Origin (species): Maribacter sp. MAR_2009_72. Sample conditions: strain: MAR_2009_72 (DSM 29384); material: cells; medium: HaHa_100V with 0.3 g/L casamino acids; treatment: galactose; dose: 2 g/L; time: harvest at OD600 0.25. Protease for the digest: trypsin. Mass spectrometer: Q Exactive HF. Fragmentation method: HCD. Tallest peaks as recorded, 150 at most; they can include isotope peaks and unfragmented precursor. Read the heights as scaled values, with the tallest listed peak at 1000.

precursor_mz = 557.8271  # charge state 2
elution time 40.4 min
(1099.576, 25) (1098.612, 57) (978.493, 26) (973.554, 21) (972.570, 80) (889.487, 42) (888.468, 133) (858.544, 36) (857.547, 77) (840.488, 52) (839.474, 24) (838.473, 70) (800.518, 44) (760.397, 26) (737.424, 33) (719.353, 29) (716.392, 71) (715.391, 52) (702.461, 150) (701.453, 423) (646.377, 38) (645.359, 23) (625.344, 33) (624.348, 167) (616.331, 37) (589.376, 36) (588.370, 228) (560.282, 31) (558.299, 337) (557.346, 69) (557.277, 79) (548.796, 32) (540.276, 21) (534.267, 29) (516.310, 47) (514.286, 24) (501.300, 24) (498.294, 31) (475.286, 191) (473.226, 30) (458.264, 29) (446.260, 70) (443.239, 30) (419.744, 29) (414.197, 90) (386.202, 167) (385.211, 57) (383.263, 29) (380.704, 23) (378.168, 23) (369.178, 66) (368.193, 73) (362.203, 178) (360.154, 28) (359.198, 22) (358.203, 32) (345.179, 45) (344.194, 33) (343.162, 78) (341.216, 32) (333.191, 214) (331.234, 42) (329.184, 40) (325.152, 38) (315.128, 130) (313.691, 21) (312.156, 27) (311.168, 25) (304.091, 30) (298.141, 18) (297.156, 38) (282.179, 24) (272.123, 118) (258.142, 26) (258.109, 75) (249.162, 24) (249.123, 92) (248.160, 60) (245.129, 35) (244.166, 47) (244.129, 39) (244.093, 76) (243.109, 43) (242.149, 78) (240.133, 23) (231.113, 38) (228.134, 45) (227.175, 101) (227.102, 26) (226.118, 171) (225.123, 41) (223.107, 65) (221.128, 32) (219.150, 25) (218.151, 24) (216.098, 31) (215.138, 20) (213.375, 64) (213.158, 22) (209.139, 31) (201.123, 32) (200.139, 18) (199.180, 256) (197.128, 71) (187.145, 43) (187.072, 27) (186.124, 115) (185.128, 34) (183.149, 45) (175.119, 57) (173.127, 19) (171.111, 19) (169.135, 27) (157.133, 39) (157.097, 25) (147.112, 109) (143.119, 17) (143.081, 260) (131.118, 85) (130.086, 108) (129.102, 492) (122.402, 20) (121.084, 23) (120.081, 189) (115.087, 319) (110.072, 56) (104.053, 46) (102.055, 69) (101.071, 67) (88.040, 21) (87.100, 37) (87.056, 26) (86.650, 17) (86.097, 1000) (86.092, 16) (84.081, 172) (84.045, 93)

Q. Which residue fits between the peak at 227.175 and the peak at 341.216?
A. Here the gap is 114.041, a match for asparagine (N) with its residue mass of 114.043.

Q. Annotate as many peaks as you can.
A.
Imm-Q-17	84.05
Imm-K-17	84.08
Imm-L/I	86.10
Imm-N	87.06
Imm-L/I isotope	87.10
Imm-D	88.04
Imm-Q	101.07
y1-18	129.10
y1-17	130.09
y1	147.11
a2	199.18
y2-18	200.14
y2-17	201.12
y2	218.15
b2	227.18
internal-QSL-18	311.17
internal-QSL	329.18
y3	331.23
b3	341.22
y4	446.26
y6	646.38

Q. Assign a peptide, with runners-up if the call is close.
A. LINQSLDLAK (99%)

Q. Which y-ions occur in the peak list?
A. y1, y2, y3, y4 and y6.